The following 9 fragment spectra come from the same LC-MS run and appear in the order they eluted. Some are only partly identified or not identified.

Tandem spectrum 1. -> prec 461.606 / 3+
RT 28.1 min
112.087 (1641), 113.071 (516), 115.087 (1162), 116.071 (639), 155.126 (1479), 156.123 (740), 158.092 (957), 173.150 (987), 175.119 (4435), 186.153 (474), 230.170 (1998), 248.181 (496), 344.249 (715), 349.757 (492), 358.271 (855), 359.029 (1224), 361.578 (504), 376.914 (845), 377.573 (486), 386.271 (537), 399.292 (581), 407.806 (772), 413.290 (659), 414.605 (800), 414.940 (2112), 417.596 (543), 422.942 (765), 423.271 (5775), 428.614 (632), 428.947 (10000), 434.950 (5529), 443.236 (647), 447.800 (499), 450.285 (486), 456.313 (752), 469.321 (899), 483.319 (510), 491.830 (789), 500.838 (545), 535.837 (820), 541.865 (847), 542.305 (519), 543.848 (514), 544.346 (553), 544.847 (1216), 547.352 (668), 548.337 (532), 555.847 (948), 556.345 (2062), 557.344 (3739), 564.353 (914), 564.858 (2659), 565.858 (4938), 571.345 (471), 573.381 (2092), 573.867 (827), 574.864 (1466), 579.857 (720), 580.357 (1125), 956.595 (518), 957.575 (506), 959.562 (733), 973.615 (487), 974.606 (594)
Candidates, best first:
1. (+229.16)-RK(+229.16)VS(+79.97)AQR, near certain, 98%
Mods: a TMT 6/10/11-plex tag on the N-terminus, a TMT 6/10/11-plex tag on K2 and phosphorylation on S4; Formula: C50[13C]8H106N17[15N]2O17P; Share of listed intensity explained: 29%; Cleavages seen: 2 of 6; Residues the ladder does not order: K2-Q6
Ions assigned:
175.119 y1
386.271 b1
158.092 y1-NH3
443.236 y4-H3PO4
542.305 y5-H3PO4
450.285 y6-H3PO4++
413.290 b3-NH3++
456.313 b4-H3PO4++
491.830 b5-H3PO4++
358.271 a1
428.947 parent-H3PO4+++
112.087 Imm-R-NH3
230.170 whole tag

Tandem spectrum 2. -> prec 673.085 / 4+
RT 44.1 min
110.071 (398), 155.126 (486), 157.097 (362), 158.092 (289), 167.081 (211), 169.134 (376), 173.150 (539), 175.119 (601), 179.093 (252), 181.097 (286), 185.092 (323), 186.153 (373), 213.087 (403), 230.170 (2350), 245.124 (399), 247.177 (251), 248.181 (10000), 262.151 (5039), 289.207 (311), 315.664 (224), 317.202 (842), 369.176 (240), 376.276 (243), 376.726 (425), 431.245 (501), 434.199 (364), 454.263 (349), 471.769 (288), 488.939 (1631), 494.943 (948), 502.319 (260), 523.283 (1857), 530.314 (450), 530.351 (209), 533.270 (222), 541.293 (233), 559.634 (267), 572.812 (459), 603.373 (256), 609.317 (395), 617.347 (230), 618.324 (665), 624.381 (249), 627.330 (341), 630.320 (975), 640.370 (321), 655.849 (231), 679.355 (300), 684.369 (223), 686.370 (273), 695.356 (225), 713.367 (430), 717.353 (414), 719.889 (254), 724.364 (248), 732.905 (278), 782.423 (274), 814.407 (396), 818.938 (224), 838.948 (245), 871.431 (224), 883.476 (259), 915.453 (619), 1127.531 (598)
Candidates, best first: not identified

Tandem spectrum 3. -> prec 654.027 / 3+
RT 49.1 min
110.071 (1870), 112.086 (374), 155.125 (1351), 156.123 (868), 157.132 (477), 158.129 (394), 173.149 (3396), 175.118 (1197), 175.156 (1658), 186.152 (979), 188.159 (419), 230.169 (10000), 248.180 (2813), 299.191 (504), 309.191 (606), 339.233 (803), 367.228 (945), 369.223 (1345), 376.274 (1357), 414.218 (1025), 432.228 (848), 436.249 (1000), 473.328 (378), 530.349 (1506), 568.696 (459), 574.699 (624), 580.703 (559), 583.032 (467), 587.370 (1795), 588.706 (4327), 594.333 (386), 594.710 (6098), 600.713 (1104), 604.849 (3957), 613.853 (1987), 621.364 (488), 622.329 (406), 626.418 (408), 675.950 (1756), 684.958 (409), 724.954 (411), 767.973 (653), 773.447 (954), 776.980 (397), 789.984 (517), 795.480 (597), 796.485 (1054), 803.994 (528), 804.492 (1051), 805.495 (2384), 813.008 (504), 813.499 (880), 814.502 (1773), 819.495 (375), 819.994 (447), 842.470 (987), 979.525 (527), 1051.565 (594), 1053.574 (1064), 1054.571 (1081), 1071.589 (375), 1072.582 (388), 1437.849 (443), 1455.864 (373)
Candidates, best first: none found

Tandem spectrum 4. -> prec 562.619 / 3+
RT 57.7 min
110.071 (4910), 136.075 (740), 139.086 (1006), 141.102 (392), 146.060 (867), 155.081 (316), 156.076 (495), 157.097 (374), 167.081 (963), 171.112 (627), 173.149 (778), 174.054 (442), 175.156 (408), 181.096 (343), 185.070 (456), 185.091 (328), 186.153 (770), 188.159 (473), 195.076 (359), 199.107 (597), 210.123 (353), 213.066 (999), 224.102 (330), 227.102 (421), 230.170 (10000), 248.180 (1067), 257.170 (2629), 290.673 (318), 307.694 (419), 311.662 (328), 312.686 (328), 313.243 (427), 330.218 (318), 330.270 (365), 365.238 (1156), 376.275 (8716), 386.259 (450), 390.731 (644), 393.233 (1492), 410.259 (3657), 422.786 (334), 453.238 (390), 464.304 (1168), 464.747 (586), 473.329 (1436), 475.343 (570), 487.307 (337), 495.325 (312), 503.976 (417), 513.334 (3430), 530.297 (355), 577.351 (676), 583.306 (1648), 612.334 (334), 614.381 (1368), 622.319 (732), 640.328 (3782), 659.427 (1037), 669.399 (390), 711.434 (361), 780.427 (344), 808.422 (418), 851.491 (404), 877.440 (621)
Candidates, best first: unassigned

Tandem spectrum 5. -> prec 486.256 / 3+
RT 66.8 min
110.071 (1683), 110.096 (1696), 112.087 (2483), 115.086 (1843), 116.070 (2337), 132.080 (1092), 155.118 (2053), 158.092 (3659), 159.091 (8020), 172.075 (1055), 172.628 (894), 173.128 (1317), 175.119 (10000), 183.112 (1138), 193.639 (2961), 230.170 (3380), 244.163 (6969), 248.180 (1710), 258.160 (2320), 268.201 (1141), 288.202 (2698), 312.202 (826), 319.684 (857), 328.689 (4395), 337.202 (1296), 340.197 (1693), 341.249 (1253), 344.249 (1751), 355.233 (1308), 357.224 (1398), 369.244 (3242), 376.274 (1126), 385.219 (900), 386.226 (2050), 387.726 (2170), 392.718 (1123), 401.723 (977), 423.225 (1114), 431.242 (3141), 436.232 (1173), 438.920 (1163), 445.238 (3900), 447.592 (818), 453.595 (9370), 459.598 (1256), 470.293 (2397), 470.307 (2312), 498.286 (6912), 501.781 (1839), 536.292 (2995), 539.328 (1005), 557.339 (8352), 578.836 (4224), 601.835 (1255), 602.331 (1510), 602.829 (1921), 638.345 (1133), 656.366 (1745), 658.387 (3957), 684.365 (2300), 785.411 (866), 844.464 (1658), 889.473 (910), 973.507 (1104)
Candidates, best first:
1. (+229.16)-RQM(+15.99)EVIS(+79.97)LR, likely, 75%
2. anything else, long shot, 25%
Ions assigned:
175.119 y1
288.202 y2
193.639 b1++
889.473 b5
445.238 b5++
501.781 b6++
158.092 y1-NH3
357.224 y3-H3PO4
470.307 y4-H3PO4
973.507 y8-H3PO4
436.232 b5-H2O++
536.292 b7-H3PO4++
453.595 parent-H3PO4+++
112.087 Imm-R-NH3
230.170 whole tag

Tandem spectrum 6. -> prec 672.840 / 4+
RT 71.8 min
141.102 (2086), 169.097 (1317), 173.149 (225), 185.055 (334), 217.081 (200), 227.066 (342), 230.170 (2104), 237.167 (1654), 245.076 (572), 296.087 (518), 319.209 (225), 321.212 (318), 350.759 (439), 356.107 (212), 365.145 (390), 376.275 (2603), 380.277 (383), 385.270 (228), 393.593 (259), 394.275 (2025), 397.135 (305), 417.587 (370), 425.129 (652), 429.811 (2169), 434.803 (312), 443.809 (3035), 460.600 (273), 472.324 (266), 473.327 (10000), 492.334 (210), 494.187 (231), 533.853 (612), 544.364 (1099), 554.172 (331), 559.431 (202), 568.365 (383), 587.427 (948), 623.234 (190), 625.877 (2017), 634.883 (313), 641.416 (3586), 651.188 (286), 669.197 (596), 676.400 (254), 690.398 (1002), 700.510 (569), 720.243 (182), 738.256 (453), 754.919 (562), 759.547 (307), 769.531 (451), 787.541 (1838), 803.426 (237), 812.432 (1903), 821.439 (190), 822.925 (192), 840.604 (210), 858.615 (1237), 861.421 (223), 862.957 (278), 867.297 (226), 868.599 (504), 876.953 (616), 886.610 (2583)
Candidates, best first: unknown

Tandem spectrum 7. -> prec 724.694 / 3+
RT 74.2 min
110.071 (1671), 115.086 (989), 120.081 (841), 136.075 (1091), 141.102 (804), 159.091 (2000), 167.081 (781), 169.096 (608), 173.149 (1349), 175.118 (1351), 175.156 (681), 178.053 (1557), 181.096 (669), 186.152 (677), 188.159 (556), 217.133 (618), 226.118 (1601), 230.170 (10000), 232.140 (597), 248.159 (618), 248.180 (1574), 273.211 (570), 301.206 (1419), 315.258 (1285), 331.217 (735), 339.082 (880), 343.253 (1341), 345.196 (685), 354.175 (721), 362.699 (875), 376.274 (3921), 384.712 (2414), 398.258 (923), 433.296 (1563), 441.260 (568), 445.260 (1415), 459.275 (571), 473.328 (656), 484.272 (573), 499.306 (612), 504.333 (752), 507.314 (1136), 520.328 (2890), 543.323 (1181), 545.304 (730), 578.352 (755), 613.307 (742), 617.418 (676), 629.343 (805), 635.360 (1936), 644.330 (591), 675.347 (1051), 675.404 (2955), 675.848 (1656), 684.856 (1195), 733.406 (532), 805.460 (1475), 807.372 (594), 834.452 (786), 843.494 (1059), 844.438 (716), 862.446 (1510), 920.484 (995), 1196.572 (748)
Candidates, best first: no confident match

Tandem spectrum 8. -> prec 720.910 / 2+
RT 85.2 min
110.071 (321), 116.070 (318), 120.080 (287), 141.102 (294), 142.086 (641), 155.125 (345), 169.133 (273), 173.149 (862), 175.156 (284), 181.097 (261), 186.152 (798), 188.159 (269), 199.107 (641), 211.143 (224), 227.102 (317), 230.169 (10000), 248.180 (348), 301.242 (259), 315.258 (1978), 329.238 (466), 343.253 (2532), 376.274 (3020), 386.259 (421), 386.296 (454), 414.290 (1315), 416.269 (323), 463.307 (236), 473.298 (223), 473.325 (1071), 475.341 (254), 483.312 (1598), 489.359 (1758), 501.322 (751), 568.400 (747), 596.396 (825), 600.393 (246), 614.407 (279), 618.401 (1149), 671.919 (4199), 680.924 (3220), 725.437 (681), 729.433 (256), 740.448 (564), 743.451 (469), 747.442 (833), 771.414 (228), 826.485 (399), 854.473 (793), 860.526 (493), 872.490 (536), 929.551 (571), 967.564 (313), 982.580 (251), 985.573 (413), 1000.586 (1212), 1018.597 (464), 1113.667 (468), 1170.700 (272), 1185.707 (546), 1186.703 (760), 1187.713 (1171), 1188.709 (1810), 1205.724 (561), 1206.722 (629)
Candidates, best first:
1. (+229.16)-LAS(+79.97)LEELK(+229.16), near certain, 99%
Mods: a TMT 6/10/11-plex tag on the N-terminus, phosphorylation on S3 and a TMT 6/10/11-plex tag on K8; Formula: C56[13C]8H112N11[15N]2O21P; Share of listed intensity explained: 59%; Cleavages seen: 7 of 7; Residues the ladder does not order: none
Ions assigned:
376.274 y1
489.359 y2
618.401 y3
747.442 y4
860.526 y5
343.253 b1
414.290 b2
600.393 y3-H2O
729.433 y4-H2O
929.551 y6-H3PO4
1000.586 y7-H3PO4
483.312 b3-H3PO4
596.396 b4-H3PO4
725.437 b5-H3PO4
854.473 b6-H3PO4
967.564 b7-H3PO4
315.258 a1
386.296 a2
671.919 parent-H3PO4++
230.169 whole tag

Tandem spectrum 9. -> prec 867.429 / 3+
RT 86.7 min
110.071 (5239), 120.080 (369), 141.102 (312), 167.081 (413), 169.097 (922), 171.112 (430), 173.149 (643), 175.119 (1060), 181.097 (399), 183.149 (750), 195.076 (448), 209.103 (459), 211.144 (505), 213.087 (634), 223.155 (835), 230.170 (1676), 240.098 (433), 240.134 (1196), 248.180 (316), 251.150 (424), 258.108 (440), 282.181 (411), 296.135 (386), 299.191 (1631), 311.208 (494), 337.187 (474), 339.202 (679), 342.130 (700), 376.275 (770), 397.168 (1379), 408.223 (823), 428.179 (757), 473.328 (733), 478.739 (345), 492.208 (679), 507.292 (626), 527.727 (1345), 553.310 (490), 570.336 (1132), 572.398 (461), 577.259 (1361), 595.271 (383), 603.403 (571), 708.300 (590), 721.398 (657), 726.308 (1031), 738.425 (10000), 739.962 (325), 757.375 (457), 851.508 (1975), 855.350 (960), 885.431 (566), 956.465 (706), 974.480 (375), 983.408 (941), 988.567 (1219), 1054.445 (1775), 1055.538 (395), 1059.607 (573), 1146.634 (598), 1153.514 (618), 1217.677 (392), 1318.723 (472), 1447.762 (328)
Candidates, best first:
1. (+229.16)-DLVSGDSRSGSC(+57.02)SGQGRDSSK(+229.16), long shot, 30%
2. (+42.01)-M(+15.99)AAGGPGAGSAAPVSSTSSLPLAALNMR, long shot, 10%
3. anything else, toss-up, 60%
More than one peptide fits the precursor and some of the fragments.
Ions assigned for the first candidate:
376.275 y1
223.155 y2-H2O++
230.170 whole tag

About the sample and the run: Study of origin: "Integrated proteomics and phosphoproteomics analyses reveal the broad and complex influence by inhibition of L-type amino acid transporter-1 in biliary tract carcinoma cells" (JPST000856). Source organism: Homo sapiens. Proteolytic enzyme: trypsin. MS instrument: Q Exactive.